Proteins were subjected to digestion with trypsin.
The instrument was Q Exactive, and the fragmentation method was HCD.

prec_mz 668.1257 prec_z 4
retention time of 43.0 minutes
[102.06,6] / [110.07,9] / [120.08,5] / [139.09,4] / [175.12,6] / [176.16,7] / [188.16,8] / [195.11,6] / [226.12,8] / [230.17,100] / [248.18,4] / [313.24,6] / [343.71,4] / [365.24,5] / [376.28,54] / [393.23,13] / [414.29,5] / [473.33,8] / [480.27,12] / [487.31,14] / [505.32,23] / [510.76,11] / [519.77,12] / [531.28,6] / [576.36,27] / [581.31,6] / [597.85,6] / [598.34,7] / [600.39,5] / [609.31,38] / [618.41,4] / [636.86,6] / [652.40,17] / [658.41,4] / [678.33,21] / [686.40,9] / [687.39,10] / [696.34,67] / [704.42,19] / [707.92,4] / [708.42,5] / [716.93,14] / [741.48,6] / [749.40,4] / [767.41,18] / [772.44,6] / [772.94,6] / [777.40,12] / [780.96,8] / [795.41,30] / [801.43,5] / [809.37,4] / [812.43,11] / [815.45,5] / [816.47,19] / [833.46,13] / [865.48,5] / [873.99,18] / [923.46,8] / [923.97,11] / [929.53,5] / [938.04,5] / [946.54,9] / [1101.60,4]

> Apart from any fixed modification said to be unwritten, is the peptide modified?
The answer is yes: a TMT 6/10/11-plex tag on K6, a TMT 6/10/11-plex tag on K11 and a TMT 6/10/11-plex tag on K17.

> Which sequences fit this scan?
YSESVK[+229.1629]DAQEK[+229.1629]LEQAEK[+229.1629] [strong]

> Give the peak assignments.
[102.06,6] immonium E / [110.07,9] unknown / [120.08,5] unknown / [139.09,4] unknown / [175.12,6] unknown / [176.16,7] unknown / [188.16,8] unknown / [195.11,6] unknown / [226.12,8] unknown / [230.17,100] whole tag / [248.18,4] unknown / [313.24,6] unknown / [343.71,4] y4-H2O 2+ / [365.24,5] unknown / [376.28,54] y1 / [393.23,13] unknown / [414.29,5] unknown / [473.33,8] unknown / [480.27,12] unknown / [487.31,14] y2-H2O / [505.32,23] y2 / [510.76,11] b7-H2O 2+ / [519.77,12] b7 2+ / [531.28,6] unknown / [576.36,27] y3 / [581.31,6] unknown / [597.85,6] unknown / [598.34,7] unknown / [600.39,5] internal EK[+229.1629]L / [609.31,38] unknown / [618.41,4] unknown / [636.86,6] unknown / [652.40,17] y7 2+ / [658.41,4] unknown / [678.33,21] unknown / [686.40,9] y4-H2O / [687.39,10] y4-NH3 / [696.34,67] unknown / [704.42,19] y4 / [707.92,4] y8-H2O 2+ / [708.42,5] y8-NH3 2+ / [716.93,14] y8 2+ / [741.48,6] unknown / [749.40,4] unknown / [767.41,18] unknown / [772.44,6] y9-NH3 2+ / [772.94,6] y9-NH3 2+ 13C / [777.40,12] unknown / [780.96,8] y9 2+ / [795.41,30] unknown / [801.43,5] unknown / [809.37,4] unknown / [812.43,11] unknown / [815.45,5] y5-H2O / [816.47,19] y10 2+ / [833.46,13] y5 / [865.48,5] y11-NH3 2+ / [873.99,18] y11 2+ / [923.46,8] unknown / [923.97,11] unknown / [929.53,5] unknown / [938.04,5] unknown / [946.54,9] y6 / [1101.60,4] unknown

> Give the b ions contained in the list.
b7.

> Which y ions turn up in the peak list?
y1, y2, y3, y4, y5, y6, y7, y8, y9, y10 and y11.